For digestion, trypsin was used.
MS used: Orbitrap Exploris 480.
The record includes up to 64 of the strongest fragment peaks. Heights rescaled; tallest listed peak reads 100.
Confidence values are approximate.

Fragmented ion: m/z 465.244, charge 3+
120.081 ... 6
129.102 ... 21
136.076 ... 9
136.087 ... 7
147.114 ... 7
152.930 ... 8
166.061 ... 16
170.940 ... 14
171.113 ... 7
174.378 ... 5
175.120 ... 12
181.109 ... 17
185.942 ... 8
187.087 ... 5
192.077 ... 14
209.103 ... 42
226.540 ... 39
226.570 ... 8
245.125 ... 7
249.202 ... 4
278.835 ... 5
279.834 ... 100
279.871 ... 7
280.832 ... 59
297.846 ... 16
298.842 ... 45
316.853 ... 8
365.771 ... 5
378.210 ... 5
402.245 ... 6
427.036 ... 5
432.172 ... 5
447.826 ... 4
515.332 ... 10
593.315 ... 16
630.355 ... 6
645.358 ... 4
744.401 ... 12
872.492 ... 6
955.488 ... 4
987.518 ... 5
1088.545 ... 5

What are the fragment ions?
209.103	b2
181.109	a2
593.315	y10++
175.120	y1
744.401	y6
515.332	y4
872.492	y7
402.245	y3
630.355	y5
1088.545	b10-NH3
987.518	y8

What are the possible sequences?
AHPTDKNDLLNR
Reliability: secure